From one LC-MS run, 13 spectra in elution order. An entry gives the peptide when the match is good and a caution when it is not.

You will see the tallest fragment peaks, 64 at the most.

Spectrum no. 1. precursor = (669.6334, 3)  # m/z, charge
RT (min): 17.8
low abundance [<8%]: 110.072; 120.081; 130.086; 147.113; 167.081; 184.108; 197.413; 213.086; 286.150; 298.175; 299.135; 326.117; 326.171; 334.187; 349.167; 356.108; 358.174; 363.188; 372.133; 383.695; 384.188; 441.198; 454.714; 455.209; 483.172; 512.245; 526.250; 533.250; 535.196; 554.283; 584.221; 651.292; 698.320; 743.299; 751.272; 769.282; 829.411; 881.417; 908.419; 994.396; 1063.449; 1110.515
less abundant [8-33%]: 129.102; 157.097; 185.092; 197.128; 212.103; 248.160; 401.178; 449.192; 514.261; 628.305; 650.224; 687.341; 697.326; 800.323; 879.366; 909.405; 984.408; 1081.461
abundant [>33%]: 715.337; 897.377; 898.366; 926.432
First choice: REDLNSPNPSPGGC(cam)YDTK [99%]
Cleavages seen: 14 of 17
Species: Homo sapiens
Marked peaks: 129.102 y1-H2O, 130.086 y1-NH3, 147.113 y1, 157.097 SP-CO internal, 167.081 SP-H2O internal, 184.108 PN-CO internal, 185.092 SP internal, 212.103 PN internal, 248.160 y2, 286.150 b2, 299.135 NSP internal, 349.167 b6-H2O^2, 358.174 b6^2, 363.188 y3, 372.133 PGGC(cam) internal, 401.178 b3, 449.192 y8^2, 454.714 b8-H2O^2, 455.209 b8-NH3^2, 512.245 b9^2, 514.261 b4, 526.250 y4, 535.196 PGGC(cam)Y internal, 628.305 b5, 650.224 PGGC(cam)YD internal, 687.341 a6, 697.326 b6-H2O, 715.337 b6, 743.299 y6, 800.323 y7, 879.366 y8-H2O, 897.377 y8, 908.419 b8-H2O, 909.405 b8-NH3, 926.432 b8, 984.408 y9, 1063.449 y10-H2O, 1081.461 y10, 1110.515 b10

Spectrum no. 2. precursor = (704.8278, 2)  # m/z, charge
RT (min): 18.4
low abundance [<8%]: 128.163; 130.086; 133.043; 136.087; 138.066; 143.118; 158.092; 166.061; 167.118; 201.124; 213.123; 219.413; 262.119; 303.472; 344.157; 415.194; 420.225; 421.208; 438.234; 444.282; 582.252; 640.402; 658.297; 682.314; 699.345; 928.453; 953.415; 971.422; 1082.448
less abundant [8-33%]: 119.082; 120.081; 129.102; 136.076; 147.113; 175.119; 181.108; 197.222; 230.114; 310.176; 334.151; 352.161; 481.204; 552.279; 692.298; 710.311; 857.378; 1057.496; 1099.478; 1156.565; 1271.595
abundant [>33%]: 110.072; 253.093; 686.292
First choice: HDVETQFNQYK [99%]
Cleavages seen: 10 of 10
Species: Homo sapiens
Marked peaks: 110.072 immonium H, 120.081 immonium F, 129.102 y1-H2O, 130.086 y1-NH3, 136.076 immonium Y, 147.113 y1, 230.114 TQ internal, 253.093 b2, 262.119 FN internal, 310.176 y2, 334.151 b3-H2O, 352.161 b3, 420.225 y3-H2O, 421.208 y3-NH3, 438.234 y3, 481.204 b4, 552.279 y4, 582.252 b5, 682.314 y5-NH3, 692.298 b6-H2O, 699.345 y5, 710.311 b6, 857.378 b7, 928.453 y7, 953.415 b8-H2O, 971.422 b8, 1057.496 y8, 1082.448 b9-NH3, 1099.478 b9, 1156.565 y9, 1271.595 y10

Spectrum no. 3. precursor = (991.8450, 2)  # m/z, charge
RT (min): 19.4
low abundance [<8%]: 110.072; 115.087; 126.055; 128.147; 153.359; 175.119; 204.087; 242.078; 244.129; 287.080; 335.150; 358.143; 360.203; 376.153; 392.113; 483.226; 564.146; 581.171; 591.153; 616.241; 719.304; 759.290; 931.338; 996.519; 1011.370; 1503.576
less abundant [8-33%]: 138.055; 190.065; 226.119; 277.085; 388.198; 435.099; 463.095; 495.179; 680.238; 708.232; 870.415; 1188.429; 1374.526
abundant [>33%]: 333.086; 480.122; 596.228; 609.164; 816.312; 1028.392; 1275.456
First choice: (cam)-C(cam)DM(ox)EVSC(cam)PDGYTC(cam)C(cam)R [75%]; other [25%]
Marked peaks: 175.119 y1, 190.065 a1, 277.085 M(ox)E internal, 333.086 b2, 335.150 y2, 358.143 M(ox)EV-H2O internal, 376.153 M(ox)EV internal, 392.113 DM(ox)E internal, 480.122 b3, 495.179 y3, 581.171 a4, 591.153 b4-H2O, 596.228 y4, 609.164 b4, 680.238 a5, 708.232 b5, 759.290 y5, 816.312 y6, 931.338 y7, 1011.370 y8-NH3, 1028.392 y8, 1188.429 y9, 1275.456 y10, 1374.526 y11, 1503.576 y12

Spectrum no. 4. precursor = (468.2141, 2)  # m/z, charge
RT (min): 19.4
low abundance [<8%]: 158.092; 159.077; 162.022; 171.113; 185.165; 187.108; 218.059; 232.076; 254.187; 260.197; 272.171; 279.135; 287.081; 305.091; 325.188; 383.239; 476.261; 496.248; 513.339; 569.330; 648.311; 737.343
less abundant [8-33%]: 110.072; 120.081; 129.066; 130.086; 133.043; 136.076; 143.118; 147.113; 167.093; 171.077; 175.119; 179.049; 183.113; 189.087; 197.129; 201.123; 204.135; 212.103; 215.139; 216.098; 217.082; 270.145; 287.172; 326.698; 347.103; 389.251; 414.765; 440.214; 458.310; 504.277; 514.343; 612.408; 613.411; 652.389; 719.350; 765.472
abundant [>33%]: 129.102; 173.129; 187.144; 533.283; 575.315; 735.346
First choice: TDADGPFGR [85%]; other [15%]
Cleavages seen: 5 of 8
Species: Homo sapiens
Marked peaks: 120.081 immonium F, 158.092 y1-NH3, 175.119 y1, 189.087 a2, 217.082 b2, 476.261 y4, 533.283 y5, 648.311 y6, 719.350 y7

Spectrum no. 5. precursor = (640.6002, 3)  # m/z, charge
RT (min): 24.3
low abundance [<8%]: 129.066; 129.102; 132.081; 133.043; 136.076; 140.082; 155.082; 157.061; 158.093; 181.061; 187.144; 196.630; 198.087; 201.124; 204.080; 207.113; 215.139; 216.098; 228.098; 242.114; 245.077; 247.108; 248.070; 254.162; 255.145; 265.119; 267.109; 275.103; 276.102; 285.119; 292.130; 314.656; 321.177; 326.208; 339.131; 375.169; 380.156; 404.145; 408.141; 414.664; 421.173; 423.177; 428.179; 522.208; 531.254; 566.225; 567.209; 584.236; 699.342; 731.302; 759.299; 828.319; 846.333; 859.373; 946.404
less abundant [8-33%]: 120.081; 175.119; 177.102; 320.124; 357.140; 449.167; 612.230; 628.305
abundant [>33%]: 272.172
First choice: (cam)-FDEYFSQSC(cam)APGSDPR [75%]; other [25%]
Marked peaks: 120.081 immonium F, 133.043 immonium C(cam), 136.076 immonium Y, 155.082 PG internal, 158.093 y1-NH3, 175.119 y1, 177.102 a1, 198.087 SQ-H2O internal, 216.098 SQ internal, 242.114 PGS internal, 245.077 DE internal, 248.070 SC(cam) internal, 254.162 y2-H2O, 255.145 y2-NH3, 272.172 y2, 292.130 a2, 314.656 y6^2, 320.124 b2, 357.140 PGSD internal, 408.141 DEY internal, 421.173 a3, 449.167 b3, 531.254 y5, 584.236 a4, 612.230 b4, 628.305 y6, 699.342 y7, 731.302 a5, 759.299 b5, 828.319 b6-H2O, 846.333 b6, 859.373 y8, 946.404 y9

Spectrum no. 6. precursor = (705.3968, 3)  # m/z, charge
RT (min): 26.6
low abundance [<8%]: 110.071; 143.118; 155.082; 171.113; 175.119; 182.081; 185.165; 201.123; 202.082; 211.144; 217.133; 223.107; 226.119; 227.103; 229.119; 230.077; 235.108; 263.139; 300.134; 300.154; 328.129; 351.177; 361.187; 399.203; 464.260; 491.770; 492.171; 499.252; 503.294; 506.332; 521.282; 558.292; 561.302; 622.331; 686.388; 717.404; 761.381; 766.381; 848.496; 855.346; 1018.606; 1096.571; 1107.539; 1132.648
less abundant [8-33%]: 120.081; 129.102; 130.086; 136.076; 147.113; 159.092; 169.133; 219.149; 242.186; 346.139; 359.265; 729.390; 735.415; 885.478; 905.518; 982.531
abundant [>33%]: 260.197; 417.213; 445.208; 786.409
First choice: NVHLGTLIGLNPVGPESQIR [99%]
Cleavages seen: 14 of 19
Species: Homo sapiens
Marked peaks: 110.071 immonium H, 175.119 y1, 351.177 b3, 464.260 b4, 491.770 y9^2, 503.294 y4, 521.282 b5, 622.331 b6, 717.404 b7-H2O, 729.390 y6, 735.415 b7, 786.409 y7, 848.496 b8, 885.478 y8, 905.518 b9, 982.531 y9, 1018.606 b10, 1096.571 y10, 1132.648 b11

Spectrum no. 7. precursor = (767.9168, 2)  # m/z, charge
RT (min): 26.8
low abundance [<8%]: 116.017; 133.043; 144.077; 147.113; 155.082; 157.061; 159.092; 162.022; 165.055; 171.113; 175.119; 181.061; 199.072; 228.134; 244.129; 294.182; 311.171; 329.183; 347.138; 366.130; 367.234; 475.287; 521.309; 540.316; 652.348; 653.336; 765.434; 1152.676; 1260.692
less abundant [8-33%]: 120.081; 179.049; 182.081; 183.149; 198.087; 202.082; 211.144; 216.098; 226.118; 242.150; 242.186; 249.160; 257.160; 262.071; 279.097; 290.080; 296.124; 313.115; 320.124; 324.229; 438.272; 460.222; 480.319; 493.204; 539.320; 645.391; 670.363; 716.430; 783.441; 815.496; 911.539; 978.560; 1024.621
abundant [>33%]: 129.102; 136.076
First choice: LKPLLNTMIQSNY [99%]
Cleavages seen: 6 of 12
Species: Homo sapiens
Marked peaks: 136.076 immonium Y, 182.081 y1, 242.186 b2, 279.097 y2-NH3, 296.124 y2, 311.171 LNT-H2O internal, 324.229 PLL internal, 329.183 LNT internal, 347.138 NTM internal, 366.130 y3-NH3, 438.272 PLLN internal, 460.222 LNTM internal, 493.204 y4-H2O, 539.320 PLLNT internal, 670.363 PLLNTM internal, 911.539 b8, 1024.621 b9, 1152.676 b10

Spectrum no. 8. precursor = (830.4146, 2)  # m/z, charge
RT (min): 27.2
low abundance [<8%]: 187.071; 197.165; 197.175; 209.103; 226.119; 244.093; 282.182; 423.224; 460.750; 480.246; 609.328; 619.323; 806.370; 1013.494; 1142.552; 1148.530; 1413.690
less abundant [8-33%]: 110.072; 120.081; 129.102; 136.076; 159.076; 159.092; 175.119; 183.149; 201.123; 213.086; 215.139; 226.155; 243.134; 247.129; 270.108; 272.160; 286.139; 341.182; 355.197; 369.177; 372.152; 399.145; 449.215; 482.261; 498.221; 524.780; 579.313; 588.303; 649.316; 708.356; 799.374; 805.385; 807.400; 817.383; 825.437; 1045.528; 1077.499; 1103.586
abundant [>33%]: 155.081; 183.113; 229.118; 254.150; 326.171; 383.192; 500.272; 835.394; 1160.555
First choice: KSTGSSTWPLDPGVEV [90%]
Cleavages seen: 5 of 15
Species: Homo sapiens
Marked peaks: 159.092 immonium W, 229.118 y2-H2O, 247.129 y2, 254.150 PGV internal, 270.108 DPG internal, 286.139 GVE internal, 326.171 PLD internal, 369.177 DPGV internal, 383.192 LDPG internal, 423.224 PLDP internal, 480.246 PLDPG internal, 482.261 y5-H2O, 500.272 y5, 579.313 PLDPGV internal, 649.316 b7, 807.400 a8, 817.383 b8-H2O, 825.437 y8, 835.394 b8, 1045.528 b10, 1142.552 b11-H2O, 1160.555 b11, 1413.690 b14

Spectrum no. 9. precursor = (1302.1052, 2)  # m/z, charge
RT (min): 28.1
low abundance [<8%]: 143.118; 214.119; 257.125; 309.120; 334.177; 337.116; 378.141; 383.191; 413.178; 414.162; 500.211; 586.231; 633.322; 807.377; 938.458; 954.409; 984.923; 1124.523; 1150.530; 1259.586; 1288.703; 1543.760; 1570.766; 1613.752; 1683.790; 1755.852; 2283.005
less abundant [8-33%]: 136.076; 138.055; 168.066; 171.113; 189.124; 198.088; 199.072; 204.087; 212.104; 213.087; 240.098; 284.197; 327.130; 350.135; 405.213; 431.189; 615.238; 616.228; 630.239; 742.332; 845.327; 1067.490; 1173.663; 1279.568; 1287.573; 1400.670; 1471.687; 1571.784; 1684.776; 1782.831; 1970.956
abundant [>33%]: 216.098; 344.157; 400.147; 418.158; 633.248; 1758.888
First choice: SQQSSDPDPNC(cam)VDRPVEGYLAVAV [90%]
Cleavages seen: 9 of 23
Species: Homo sapiens
Marked peaks: 136.076 immonium Y, 171.113 y2-H2O, 189.124 y2, 198.088 b2-H2O, 199.072 b2-NH3, 212.104 PN internal, 213.087 DP internal, 216.098 b2, 257.125 QQ internal, 284.197 LAV internal, 327.130 b3-NH3, 334.177 GYL internal, 344.157 b3, 350.135 EGY internal, 383.191 PVEG internal, 405.213 GYLA internal, 413.178 b4-H2O, 414.162 b4-NH3, 418.158 QSSD internal, 431.189 b4, 500.211 b5-H2O, 586.231 PNC(cam)VD internal, 615.238 b6-H2O, 616.228 b6-NH3, 633.248 b6, 742.332 PNC(cam)VDR internal, 845.327 b8, 984.923 b18^2, 1173.663 y11, 1288.703 y12, 1758.888 y16, 1970.956 y18

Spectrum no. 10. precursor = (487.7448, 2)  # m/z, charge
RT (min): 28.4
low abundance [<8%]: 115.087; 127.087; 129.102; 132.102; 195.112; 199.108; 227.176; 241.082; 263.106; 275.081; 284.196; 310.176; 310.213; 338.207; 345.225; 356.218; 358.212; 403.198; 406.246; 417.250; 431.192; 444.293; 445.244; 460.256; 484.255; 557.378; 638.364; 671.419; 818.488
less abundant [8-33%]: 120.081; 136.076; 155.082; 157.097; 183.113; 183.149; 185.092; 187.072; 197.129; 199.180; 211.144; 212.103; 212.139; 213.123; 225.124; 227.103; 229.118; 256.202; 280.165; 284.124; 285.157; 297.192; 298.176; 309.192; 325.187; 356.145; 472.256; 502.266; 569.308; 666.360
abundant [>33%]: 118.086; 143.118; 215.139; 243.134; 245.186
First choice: SPIFGPEEV [98%]
Cleavages seen: 5 of 8
Species: Homo sapiens
Marked peaks: 118.086 y1, 120.081 immonium F, 157.097 a2, 185.092 b2, 229.118 y2-H2O, 280.165 b3-H2O, 298.176 b3, 417.250 a4, 445.244 b4, 484.255 b5-H2O, 502.266 b5

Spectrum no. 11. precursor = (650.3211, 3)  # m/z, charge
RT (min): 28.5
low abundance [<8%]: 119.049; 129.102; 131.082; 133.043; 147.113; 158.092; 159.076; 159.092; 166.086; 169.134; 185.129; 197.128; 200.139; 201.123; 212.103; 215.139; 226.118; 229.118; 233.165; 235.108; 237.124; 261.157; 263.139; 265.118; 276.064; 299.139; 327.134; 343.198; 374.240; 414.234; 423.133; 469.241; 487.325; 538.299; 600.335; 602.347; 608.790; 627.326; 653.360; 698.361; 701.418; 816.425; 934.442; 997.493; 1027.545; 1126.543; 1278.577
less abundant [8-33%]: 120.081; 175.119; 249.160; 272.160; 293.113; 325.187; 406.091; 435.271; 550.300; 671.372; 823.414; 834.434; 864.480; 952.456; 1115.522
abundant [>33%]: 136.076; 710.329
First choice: KEAGTLAYYEIC(cam)DFLR [99%]
Cleavages seen: 9 of 15
Species: Homo sapiens
Marked peaks: 120.081 immonium F, 131.082 GT-CO internal, 133.043 immonium C(cam), 136.076 immonium Y, 158.092 y1-NH3, 159.076 GT internal, 175.119 y1, 185.129 LA internal, 197.128 TL-H2O internal, 215.139 TL internal, 233.165 FL-CO internal, 235.108 AY internal, 261.157 FL internal, 265.118 YE-CO internal, 272.160 GTL internal, 276.064 C(cam)D internal, 293.113 YE internal, 299.139 YY-CO internal, 327.134 YY internal, 343.198 AGTL internal, 423.133 C(cam)DF internal, 435.271 y3, 469.241 b5-H2O, 550.300 y4, 600.335 b6, 653.360 b7-H2O, 671.372 b7, 710.329 y5, 816.425 b8-H2O, 823.414 y6, 834.434 b8, 934.442 y7-H2O, 952.456 y7, 997.493 b9, 1115.522 y8, 1126.543 b10, 1278.577 y9

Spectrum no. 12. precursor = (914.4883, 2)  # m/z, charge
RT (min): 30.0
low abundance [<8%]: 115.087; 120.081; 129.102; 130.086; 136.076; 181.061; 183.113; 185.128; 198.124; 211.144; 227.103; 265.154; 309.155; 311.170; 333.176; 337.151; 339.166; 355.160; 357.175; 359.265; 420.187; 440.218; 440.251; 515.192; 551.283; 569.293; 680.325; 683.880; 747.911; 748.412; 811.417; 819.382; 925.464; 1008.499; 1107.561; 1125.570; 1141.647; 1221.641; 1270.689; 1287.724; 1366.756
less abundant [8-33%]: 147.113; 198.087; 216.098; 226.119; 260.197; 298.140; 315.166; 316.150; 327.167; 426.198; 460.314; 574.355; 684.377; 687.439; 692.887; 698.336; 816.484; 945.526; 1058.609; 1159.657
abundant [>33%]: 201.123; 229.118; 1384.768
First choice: DLSQPQTLEELNTVLK [99%]
Cleavages seen: 14 of 15
Species: Homo sapiens
Marked peaks: 129.102 y1-H2O, 130.086 y1-NH3, 147.113 y1, 198.087 SQ-H2O internal, 198.124 QP-CO internal, 201.123 a2, 216.098 SQ internal, 226.119 QP internal, 229.118 b2, 260.197 y2, 298.140 b3-H2O, 309.155 PQT-H2O internal, 315.166 NTV internal, 316.150 b3, 327.167 PQT internal, 339.166 ELN-H2O internal, 357.175 ELN internal, 359.265 y3, 426.198 b4-H2O, 440.251 PQTL internal, 460.314 y4, 569.293 PQTLE internal, 574.355 y5, 683.880 y12-H2O^2, 684.377 y12-NH3^2, 687.439 y6, 692.887 y12^2, 698.336 PQTLEE internal, 747.911 y13-H2O^2, 748.412 y13-H2O^2 13C, 816.484 y7, 945.526 y8, 1058.609 y9, 1141.647 y10-H2O, 1159.657 y10, 1270.689 y11-NH3, 1287.724 y11, 1366.756 y12-H2O, 1384.768 y12

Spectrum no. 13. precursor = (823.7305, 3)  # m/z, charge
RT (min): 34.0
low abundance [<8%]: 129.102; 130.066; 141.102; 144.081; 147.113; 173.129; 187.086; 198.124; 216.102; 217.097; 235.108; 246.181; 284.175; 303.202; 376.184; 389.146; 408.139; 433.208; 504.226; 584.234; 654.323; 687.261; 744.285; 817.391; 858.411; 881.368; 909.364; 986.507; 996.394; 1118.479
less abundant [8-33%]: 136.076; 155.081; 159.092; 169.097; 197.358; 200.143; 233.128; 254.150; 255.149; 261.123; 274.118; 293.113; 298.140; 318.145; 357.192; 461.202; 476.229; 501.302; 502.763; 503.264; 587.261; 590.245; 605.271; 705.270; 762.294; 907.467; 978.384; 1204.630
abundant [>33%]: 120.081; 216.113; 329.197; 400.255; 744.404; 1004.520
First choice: (cam)-WLPAEYEDGFSLPYGWTPGVK [70%]; other [30%]
Marked peaks: 120.081 immonium F, 129.102 y1-H2O, 136.076 immonium Y, 141.102 PA-CO internal, 147.113 y1, 155.081 PG internal, 159.092 immonium W, 169.097 PA internal, 216.113 a1, 217.097 FS-H2O internal, 233.128 PY-CO internal, 235.108 FS internal, 246.181 y2, 254.150 PGV internal, 261.123 PY internal, 293.113 EY internal, 298.140 PAE internal, 303.202 y3, 318.145 PYG internal, 329.197 a2, 357.192 b2, 400.255 y4, 408.139 YED internal, 461.202 PAEY internal, 501.302 y5, 502.763 y9^2, 503.264 y9^2 13C, 504.226 PYGW internal, 590.245 PAEYE internal, 605.271 PYGWT internal, 654.323 b5, 705.270 PAEYED internal, 744.404 y7, 817.391 b6, 907.467 y8, 986.507 y9-H2O, 1004.520 y9, 1118.479 b9, 1204.630 y11

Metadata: The origin of the sample is Homo sapiens. The sample: material: sputum. Proteolytic enzyme: trypsin. The instrument was Q Exactive HF.